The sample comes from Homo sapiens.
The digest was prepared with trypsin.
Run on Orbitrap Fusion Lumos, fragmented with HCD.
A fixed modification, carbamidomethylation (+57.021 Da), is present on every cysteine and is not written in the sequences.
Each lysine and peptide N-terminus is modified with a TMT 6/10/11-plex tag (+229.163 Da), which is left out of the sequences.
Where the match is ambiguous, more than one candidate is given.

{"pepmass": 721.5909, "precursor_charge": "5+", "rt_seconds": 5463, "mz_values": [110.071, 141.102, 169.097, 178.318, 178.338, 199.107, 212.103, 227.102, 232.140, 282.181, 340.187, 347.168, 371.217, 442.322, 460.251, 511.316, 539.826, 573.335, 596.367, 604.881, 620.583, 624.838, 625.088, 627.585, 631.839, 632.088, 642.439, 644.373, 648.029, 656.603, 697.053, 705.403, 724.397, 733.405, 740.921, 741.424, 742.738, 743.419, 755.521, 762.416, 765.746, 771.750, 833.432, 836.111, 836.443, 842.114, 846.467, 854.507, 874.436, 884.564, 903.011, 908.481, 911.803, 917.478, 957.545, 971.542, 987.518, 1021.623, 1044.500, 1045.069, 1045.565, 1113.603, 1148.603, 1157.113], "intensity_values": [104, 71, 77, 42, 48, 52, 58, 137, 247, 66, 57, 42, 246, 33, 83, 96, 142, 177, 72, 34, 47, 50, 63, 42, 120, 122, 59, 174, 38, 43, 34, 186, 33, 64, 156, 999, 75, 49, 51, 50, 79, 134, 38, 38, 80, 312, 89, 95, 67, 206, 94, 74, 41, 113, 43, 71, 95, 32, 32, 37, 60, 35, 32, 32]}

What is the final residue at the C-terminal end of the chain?
The residue is arginine (R).

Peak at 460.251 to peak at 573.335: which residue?
The gap amounts to 113.084; the matching residue is leucine or isoleucine (L/I) at residue mass 113.084.

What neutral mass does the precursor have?
First m/z − 1.00728, then × 5: 3602.918 Da.

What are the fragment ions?
232.140  y2
347.168  y3
460.251  y4
573.335  y5
644.373  y6
741.424  y7
371.217  y7^2
854.507  y8
442.322  b2
642.439  b4
755.521  b5
884.564  b6
1021.623  b7
511.316  b7^2
539.826  b8^2
596.367  b9^2
705.403  b10^2
740.921  b11^2
846.467  b13^2
903.011  b14^2
971.542  b15^2
648.029  b15^3
1045.069  b16^2
697.053  b16^3
1113.603  b17^2
742.738  b17^3
1157.113  b18^2
771.750  b18^3
842.114  b20^3
917.478  b22^3
987.518  b24^3
724.397  y7-NH3
1148.603  b18-NH3^2
141.102  int(AP-CO)
169.097  int(AP)
199.107  int(PE-CO)
212.103  int(PN)
227.102  int(PE)
282.181  int(IPA)
340.187  int(PEI)
110.071  H immonium
1045.565  b16^2+i

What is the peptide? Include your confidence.
VLLSLEHGLW(diox)APNLHFHSPNPEIPALLDGR
Confidence: 90%

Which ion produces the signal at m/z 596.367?
The signal at m/z 596.367 corresponds to b9^2, namely the first 9 residues (VLLSLEHGL), charge 2+.

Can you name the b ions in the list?
b2, b4, b5, b6, b7, b8, b9, b10, b11, b13, b14, b15, b16, b17, b18, b20, b22 and b24.